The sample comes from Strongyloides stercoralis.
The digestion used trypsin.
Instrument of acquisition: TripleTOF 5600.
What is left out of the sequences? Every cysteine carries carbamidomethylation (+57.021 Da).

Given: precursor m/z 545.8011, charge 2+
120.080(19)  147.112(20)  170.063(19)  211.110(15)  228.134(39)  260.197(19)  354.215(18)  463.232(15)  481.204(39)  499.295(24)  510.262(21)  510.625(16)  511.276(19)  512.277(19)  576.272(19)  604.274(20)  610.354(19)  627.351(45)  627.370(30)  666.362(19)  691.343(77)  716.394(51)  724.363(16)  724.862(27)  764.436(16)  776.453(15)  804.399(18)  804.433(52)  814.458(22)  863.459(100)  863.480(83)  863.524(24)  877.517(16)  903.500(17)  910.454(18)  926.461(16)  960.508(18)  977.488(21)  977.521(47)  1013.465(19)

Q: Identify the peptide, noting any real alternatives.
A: LNFNDNIIK, probability 99%

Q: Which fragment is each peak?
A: y7 863.459, y6 716.394, b2 228.134, y1 147.112, b5 604.274, imm F 120.080, y2 260.197, b2-NH3 211.110